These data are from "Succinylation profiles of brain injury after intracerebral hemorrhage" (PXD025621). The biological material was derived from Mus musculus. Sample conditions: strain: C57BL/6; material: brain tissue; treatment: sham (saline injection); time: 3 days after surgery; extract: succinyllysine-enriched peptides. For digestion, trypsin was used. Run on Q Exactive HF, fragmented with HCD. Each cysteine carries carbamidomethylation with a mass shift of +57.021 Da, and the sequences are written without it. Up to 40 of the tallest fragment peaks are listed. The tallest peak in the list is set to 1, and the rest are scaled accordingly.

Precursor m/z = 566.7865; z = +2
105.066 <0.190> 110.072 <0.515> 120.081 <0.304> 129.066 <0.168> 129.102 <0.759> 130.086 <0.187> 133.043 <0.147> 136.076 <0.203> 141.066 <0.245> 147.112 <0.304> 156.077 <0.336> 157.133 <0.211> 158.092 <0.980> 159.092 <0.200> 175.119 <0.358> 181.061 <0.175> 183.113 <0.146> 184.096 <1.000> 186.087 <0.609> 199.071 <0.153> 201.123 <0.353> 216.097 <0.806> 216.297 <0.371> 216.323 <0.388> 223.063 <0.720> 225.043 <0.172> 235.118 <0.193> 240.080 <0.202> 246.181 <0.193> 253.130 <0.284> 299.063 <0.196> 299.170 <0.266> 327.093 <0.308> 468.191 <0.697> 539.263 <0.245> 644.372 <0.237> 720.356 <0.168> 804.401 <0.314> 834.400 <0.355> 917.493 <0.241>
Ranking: {"NAINMK(+100.02)DVK": "99%"}
Mods: succinylation on K6; Elemental formula: C47H81N13O17S; Explained intensity: 27%; Bonds covered: 5 of 8; Taxon: Mus musculus; Precursor neutral mass: 1131.558 Da
Explained peaks:
105.066 <0.190> [?] 110.072 <0.515> [?] 120.081 <0.304> [?] 129.066 <0.168> [?] 129.102 <0.759> [y1-H2O] 130.086 <0.187> [y1-NH3] 133.043 <0.147> [?] 136.076 <0.203> [?] 141.066 <0.245> [?] 147.112 <0.304> [y1] 156.077 <0.336> [?] 157.133 <0.211> [?] 158.092 <0.980> [a2] 159.092 <0.200> [?] 175.119 <0.358> [?] 181.061 <0.175> [?] 183.113 <0.146> [?] 184.096 <1.000> [?] 186.087 <0.609> [b2] 199.071 <0.153> [?] 201.123 <0.353> [?] 216.097 <0.806> [?] 216.297 <0.371> [?] 216.323 <0.388> [?] 223.063 <0.720> [?] 225.043 <0.172> [?] 235.118 <0.193> [?] 240.080 <0.202> [?] 246.181 <0.193> [y2] 253.130 <0.284> [?] 299.063 <0.196> [?] 299.170 <0.266> [b3] 327.093 <0.308> [?] 468.191 <0.697> [?] 539.263 <0.245> [?] 644.372 <0.237> [?] 720.356 <0.168> [y5] 804.401 <0.314> [?] 834.400 <0.355> [y6] 917.493 <0.241> [?]